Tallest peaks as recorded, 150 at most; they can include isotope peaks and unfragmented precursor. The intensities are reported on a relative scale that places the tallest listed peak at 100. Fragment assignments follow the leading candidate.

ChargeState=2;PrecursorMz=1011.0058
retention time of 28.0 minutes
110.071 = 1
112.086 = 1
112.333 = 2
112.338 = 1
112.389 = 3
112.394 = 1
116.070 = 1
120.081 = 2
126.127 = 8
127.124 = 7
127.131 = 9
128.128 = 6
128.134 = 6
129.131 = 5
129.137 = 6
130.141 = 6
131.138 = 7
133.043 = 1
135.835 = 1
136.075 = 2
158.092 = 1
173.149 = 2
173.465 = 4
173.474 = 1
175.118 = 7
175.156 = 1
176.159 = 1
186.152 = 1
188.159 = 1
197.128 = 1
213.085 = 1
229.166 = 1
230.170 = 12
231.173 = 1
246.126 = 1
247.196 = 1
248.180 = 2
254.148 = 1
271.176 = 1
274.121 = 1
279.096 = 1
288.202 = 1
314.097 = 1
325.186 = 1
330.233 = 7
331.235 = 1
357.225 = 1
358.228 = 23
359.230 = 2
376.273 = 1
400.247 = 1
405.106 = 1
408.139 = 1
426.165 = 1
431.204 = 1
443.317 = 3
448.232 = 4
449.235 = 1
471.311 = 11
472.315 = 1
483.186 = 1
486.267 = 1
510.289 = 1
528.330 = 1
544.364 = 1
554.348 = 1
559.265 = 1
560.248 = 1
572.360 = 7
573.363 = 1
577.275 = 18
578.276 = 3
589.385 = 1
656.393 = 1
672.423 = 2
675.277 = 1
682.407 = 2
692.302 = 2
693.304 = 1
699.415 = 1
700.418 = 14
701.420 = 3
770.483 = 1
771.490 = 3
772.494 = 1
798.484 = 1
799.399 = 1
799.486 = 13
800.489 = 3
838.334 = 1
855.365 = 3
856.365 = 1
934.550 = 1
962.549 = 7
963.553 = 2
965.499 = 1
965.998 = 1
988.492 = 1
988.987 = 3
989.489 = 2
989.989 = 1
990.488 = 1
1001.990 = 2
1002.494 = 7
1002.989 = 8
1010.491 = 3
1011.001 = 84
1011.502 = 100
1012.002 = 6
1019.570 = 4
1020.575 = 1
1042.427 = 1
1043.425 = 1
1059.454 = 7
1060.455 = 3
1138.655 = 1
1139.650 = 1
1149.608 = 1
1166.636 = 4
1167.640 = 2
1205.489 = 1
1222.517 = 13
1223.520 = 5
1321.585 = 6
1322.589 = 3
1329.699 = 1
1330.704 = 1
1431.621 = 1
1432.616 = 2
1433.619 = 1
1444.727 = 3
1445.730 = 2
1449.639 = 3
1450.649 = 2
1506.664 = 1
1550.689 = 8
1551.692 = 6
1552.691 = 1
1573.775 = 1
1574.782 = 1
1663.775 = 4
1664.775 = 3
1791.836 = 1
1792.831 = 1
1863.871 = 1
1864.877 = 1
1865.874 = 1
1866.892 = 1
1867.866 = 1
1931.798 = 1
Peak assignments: 112.086 = imm. R-NH3, 120.081 = imm. F, 126.127 = reporter ion, 127.124 = reporter ion, 127.131 = reporter ion, 128.128 = reporter ion, 128.134 = reporter ion, 129.131 = reporter ion, 129.137 = reporter ion, 130.141 = reporter ion, 131.138 = reporter ion, 133.043 = imm. C(cam), 136.075 = imm. Y, 158.092 = y1-NH3+, 175.118 = y1+, 230.170 = cleaved tag, 231.173 = cleaved tag M+1, 246.126 = internal C[+57.0215]L-CO, 271.176 = y2-NH3+, 274.121 = internal C[+57.0215]L, 279.096 = internal YD, 288.202 = y2+, 330.233 = a1+, 331.235 = a1+ M+1, 358.228 = b1+, 359.230 = b1+ M+1, 405.106 = internal DEC[+57.0215], 408.139 = internal YDE, 426.165 = internal FYD, 431.204 = y3-NH3+, 443.317 = a2+, 448.232 = y3+, 449.235 = y3+ M+1, 471.311 = b2+, 472.315 = b2+ M+1, 483.186 = internal GFYD, 544.364 = a3+, 554.348 = b3-H2O+, 559.265 = y4-H2O+, 560.248 = y4-NH3+, 572.360 = b3+, 573.363 = b3+ M+1, 577.275 = y4+, 578.276 = y4+ M+1, 672.423 = a4+, 675.277 = y5-NH3+, 682.407 = b4-H2O+, 692.302 = y5+, 693.304 = y5+ M+1, 700.418 = b4+, 701.420 = b4+ M+1, 771.490 = a5+, 772.494 = a5+ M+1, 799.486 = b5+, 800.489 = b5+ M+1, 838.334 = y6-NH3+, 855.365 = y6+, 856.365 = y6+ M+1, 934.550 = a6+, 962.549 = b6+, 963.553 = b6+ M+1, 1001.990 = p-H2O++, 1002.494 = p-NH3++, 1002.989 = p-NH3++ M+1, 1011.001 = p++, 1011.502 = p++ M+1, 1012.002 = p++ M+2, 1019.570 = b7+, 1020.575 = b7+ M+1, 1042.427 = y8-NH3+, 1043.425 = y8-NH3+ M+1, 1059.454 = y8+, 1060.455 = y8+ M+1, 1149.608 = b8-NH3+, 1166.636 = b8+, 1167.640 = b8+ M+1, 1205.489 = y9-NH3+, 1222.517 = y9+, 1223.520 = y9+ M+1, 1321.585 = y10+, 1322.589 = y10+ M+1, 1329.699 = b9+, 1330.704 = b9+ M+1, 1431.621 = y11-H2O+, 1432.616 = y11-NH3+, 1433.619 = y11-NH3+ M+1, 1444.727 = b10+, 1445.730 = b10+ M+1, 1449.639 = y11+, 1450.649 = y11+ M+1, 1550.689 = y12+, 1551.692 = y12+ M+1, 1552.691 = y12+ M+2, 1573.775 = b11+, 1574.782 = b11+ M+1, 1663.775 = y13+, 1664.775 = y13+ M+1
Proposed peptide: [+229.1629]-QITQVYGFYDEC[+57.0215]LR
Confidence: high
Alternatives: nothing close
PTMs: a TMT 6/10/11-plex tag on the N-terminus and carbamidomethylation on C12
Formula: C88[13C]4H138N21[15N]O27S
Share of listed intensity explained: 91%
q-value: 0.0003
From protein: Serine/threonine-protein phosphatase (CTHT_0034640, G0S6E6)
Protein positions: 142-155
Neutral mass: 2019.997 Da
Residues whose order the peaks leave open: none

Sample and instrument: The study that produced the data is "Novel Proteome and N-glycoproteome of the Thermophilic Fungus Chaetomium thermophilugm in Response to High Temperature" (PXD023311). Source organism: Thermochaetoides thermophila. Recorded for this sample: strain: CGMCC 3.17990; material: mycelium; medium: CCM medium; time: 3 days growth; temperature: 30, 50 and 55 °C mixed in one TMT set; fraction: 4. Protease used: trypsin. Acquired on Q Exactive Plus with HCD.